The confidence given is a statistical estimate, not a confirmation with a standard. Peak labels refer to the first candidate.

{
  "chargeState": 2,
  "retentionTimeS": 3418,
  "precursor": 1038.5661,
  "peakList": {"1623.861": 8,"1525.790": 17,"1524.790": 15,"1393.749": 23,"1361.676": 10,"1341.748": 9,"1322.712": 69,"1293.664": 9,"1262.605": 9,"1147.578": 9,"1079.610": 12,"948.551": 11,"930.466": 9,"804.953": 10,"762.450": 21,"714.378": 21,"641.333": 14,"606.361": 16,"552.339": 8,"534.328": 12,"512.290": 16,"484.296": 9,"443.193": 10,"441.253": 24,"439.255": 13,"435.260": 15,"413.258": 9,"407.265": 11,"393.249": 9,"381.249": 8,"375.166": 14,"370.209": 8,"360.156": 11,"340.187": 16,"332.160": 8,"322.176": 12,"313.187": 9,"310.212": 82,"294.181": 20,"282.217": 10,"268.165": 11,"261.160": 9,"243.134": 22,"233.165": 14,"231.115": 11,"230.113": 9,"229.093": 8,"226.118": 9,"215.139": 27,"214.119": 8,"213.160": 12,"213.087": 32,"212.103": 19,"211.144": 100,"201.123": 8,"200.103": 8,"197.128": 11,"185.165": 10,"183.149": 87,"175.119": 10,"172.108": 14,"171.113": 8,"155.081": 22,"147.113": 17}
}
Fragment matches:
y1+ 147.113
a2+ 215.139
b2+ 243.134
y2+ 294.181
PIV internal 310.212
VNV internal 313.187
b3-H2O+ 322.176
b3+ 340.187
VGVN internal 370.209
PNY internal 375.166
y3+ 393.249
b4-H2O+ 435.260
PIVM internal 441.253
PIVMA internal 512.290
b5-H2O+ 534.328
b5+ 552.339
y5+ 606.361
y7+ 762.450
y9+ 948.551
y12+ 1322.712
y13+ 1393.749
y14+ 1524.790
y14+ M+1 1525.790
y15+ 1623.861
What it could be: {"EIPIVMAPNYSVGVNVVFK": "99%"}
Modified residues: none
Elemental formula: C97H154N22O26S
Share of listed intensity explained: 44%
Bonds covered: 12 of 18
Protein: 4-hydroxy-tetrahydrodipicolinate reductase (dapB, B6ENC8)
Observed mass: 2075.118 Da
Residues whose order the peaks leave open: E1-I2, P8-Y10, S11-V12, G13-V14, N15-V16

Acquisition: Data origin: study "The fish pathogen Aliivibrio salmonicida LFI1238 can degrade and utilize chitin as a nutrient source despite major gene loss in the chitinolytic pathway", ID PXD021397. The sample was taken from Aliivibrio salmonicida LFI1238. Experimental condition: strain: LFI1238; medium: minimal medium with 1% beta-chitin as sole carbon source; time: mid-exponential phase. The digest was prepared with trypsin. Which instrument and fragmentation? Q Exactive and HCD.